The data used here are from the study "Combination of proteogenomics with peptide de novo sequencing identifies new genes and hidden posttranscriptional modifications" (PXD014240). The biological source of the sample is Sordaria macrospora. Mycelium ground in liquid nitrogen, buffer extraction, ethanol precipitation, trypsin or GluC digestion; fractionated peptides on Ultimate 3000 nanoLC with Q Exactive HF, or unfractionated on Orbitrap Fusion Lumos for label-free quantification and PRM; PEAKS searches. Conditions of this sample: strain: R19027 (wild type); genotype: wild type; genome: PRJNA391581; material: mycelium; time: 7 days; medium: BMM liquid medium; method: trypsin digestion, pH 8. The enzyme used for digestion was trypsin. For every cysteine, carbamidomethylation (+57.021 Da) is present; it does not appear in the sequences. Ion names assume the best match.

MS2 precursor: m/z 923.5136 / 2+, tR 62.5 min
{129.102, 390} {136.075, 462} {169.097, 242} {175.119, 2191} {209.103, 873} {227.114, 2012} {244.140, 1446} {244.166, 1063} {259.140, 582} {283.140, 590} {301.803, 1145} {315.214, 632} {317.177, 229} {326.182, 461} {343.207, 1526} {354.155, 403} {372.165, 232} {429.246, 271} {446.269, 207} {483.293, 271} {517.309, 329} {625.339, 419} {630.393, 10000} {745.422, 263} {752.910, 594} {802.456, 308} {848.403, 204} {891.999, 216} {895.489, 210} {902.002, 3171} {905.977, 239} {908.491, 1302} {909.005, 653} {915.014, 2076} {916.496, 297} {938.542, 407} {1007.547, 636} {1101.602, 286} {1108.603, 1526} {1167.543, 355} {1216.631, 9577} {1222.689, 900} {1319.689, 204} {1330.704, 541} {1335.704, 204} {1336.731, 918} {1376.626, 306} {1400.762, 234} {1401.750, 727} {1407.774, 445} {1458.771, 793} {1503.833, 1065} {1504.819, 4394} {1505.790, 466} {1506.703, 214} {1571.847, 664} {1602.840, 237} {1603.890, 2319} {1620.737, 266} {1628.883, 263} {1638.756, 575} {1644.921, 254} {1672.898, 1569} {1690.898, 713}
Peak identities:
175.12,y1
446.27,y4
517.31,y5
630.39,y6
745.42,y7
908.49,y8
1007.55,y9
1108.60,y10
1335.70,y12
1503.83,y14
244.14,b2
343.21,b3
625.34,b6
938.54,b9
1101.60,b10
1216.63,b11
1400.76,b13
259.14,y2-NH3
429.25,y4-NH3
227.11,b2-NH3
326.18,b3-NH3
315.21,a3
915.01,precursor-NH3²⁺
169.10,internal-PA
283.14,internal-PAN
136.08,imm. Y
Likeliest peptide: SRVPANLTVYDIAGLTR (almost certain, 99%)
PTMs: none
Theoretical neutral mass: 1845.0108 Da
Error: +1.0 ppm
Intensity explained: 59%
Bond coverage: 12 of 16
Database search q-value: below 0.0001
Protein: Obg-like ATPase 1 (SMACR_04940, A0A8S8ZFH1)